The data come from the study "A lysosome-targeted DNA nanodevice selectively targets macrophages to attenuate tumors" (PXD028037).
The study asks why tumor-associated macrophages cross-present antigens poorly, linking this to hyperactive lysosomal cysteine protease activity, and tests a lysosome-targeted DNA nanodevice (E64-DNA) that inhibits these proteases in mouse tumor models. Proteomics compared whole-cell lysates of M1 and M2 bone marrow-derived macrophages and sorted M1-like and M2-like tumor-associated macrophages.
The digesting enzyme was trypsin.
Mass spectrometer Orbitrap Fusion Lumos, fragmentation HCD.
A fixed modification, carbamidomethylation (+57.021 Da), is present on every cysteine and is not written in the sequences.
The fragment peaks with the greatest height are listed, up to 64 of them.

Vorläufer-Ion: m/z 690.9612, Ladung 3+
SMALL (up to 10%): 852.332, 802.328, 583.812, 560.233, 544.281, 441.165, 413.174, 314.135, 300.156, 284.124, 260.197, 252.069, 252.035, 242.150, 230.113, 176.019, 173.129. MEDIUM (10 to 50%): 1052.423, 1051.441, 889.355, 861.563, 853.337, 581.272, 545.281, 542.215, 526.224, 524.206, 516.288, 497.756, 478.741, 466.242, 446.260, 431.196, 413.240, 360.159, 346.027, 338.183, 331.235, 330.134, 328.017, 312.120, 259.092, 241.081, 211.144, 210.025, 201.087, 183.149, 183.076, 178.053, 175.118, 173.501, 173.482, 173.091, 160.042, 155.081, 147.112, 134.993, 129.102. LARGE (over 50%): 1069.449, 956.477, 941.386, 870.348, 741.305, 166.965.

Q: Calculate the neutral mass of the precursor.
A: Subtract 1.00728 from the m/z and multiply the result by 3: 2069.862 Da.

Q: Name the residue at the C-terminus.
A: Arginine (R)

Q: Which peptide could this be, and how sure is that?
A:
1) EAEETQNSLQAECDQYR [secure]

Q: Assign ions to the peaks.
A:
- 173.091: a2
- 175.118: y1
- 183.076: b2-H2O
- 201.087: b2
- 241.081: int(EE-H2O)
- 242.150: int(LQ)
- 259.092: int(EE)
- 312.120: b3-H2O
- 330.134: b3
- 338.183: y2
- 441.165: b4-H2O
- 466.242: y3
- 526.224: y8-H2O^2+
- 542.215: b5-H2O
- 560.233: b5
- 581.272: y4
- 741.305: y5
- 802.328: b7
- 852.332: y6-H2O
- 853.337: y6-NH3
- 870.348: y6
- 889.355: b8
- 941.386: y7
- 1051.441: y8-H2O
- 1052.423: y8-NH3
- 1069.449: y8

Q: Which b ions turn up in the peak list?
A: b2, b3, b5, b7 and b8.

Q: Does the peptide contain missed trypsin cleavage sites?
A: It has none.

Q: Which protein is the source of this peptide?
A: Ribosome-binding protein 1 (Rrbp1, Q99PL5), residues 1315 to 1331.

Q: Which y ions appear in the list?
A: y1, y2, y3, y4, y5, y6, y7 and y8.